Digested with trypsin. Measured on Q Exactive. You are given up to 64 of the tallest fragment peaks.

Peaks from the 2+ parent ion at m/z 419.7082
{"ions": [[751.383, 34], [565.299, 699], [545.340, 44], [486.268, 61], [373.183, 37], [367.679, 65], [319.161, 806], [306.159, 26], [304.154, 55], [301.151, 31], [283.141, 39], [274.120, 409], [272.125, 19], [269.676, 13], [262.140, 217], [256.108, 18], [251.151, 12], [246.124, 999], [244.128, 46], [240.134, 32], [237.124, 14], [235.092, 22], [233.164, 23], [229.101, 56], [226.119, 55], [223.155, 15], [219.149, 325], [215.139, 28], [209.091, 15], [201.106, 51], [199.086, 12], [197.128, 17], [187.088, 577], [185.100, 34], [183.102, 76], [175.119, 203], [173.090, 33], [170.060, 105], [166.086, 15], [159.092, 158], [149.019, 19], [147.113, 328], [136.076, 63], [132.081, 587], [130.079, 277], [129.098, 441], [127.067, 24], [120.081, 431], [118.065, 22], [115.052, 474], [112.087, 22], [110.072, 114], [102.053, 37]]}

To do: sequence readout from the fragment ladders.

Precursor: m/z 419.7082; charge: 2+; neutral mass: 837.402 Da.

y series, C-terminal residue first, counted from water plus a proton (19.018):
y1 147.113: +128.095 = K
y2 262.140: +115.027 = D
y3 319.161: +57.021 = G
y5 565.299: +246.138 = a gap that fits F + V (order open)
y6 751.383: +186.084 = W
Between the last y ion and the whole peptide (MH+): 87.03 = S

The steps fix SW<gap 246.138>GDK, where a mass stands for residues that they leave open.

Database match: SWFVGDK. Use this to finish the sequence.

246.138 Da is FV, whose residues add up to 246.137.
The whole peptide comes to 837.402 Da, against 837.402 measured.

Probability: 0.95
Ions assigned: 246.124 -> a(2)+; 319.161 -> y(3)+; 565.299 -> y(5)+; 120.081 -> imm(F); 274.120 -> b(2)+; 147.113 -> y(1)+; 262.140 -> y(2)+; 159.092 -> imm(W); 367.679 -> y(6)-NH3++; 201.106 -> y(4)-NH3++; 244.128 -> y(2)-H2O+; 751.383 -> y(6)+; 301.151 -> y(3)-H2O+; 272.125 -> internal VGD; 256.108 -> b(2)-H2O+